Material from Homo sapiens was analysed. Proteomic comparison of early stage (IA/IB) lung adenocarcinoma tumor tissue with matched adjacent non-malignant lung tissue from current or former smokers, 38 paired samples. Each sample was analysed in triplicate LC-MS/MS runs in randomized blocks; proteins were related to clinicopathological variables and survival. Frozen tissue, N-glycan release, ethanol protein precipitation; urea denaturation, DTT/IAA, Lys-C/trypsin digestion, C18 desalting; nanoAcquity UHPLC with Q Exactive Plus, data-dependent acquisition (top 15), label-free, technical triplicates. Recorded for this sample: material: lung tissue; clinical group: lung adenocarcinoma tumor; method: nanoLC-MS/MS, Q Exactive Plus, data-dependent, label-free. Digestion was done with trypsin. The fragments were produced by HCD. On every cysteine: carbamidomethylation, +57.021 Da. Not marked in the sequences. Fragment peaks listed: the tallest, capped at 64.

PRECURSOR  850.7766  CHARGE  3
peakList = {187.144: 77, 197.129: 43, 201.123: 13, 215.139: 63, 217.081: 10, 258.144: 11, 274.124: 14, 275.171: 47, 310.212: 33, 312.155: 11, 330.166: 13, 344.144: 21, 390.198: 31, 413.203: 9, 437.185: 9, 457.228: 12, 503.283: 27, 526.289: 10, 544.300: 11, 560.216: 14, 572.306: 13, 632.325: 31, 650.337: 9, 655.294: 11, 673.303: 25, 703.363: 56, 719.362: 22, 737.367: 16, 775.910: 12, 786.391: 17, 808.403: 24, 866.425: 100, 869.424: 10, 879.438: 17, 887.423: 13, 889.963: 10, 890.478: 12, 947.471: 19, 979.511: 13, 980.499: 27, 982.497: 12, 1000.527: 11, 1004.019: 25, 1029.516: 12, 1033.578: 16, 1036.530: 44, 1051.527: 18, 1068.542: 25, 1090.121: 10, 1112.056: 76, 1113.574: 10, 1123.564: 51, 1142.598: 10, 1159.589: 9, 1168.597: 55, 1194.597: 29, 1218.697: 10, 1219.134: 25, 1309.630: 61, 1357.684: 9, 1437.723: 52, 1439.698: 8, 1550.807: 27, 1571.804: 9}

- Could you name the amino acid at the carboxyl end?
  K (lysine).

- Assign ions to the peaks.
  187.144 is a2 | 197.129 is b2-H2O | 201.123 is y2-NH3 | 215.139 is b2 | 217.081 is int SE | 258.144 is y3-NH3 | 275.171 is y3 | 310.212 is b3-H2O | 312.155 is int LSE-H2O | 330.166 is int LSE | 344.144 is int LDD | 390.198 is y4 | 457.228 is int LDDI | 503.283 is y5 | 526.289 is b5-H2O | 544.300 is b5 | 632.325 is y6 | 703.363 is y7 | 719.362 is y14++ | 775.910 is y15++ | 866.425 is y8 | 869.424 is b8-H2O | 889.963 is y17++ | 947.471 is y18++ | 979.511 is y9 | 1000.527 is b9 | 1004.019 is y19++ | 1036.530 is y10 | 1068.542 is y20++ | 1112.056 is y21++ | 1123.564 is y11 | 1159.589 is y22-H2O++ | 1168.597 is y22++ | 1194.597 is y12 | 1309.630 is y13 | 1437.723 is y14 | 1550.807 is y15 | 1571.804 is b15

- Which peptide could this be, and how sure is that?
  LTLSELDDIIKN[+0.9840]ASGIYAEIDGAK (prob. 0.99)

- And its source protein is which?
  Laminin subunit alpha-4 (LAMA4, Q16363), residues 546 to 569.

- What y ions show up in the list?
  y3, y4, y5, y6, y7, y8, y9, y10, y11, y12, y13, y14, y15, y17, y18, y19, y20, y21 and y22.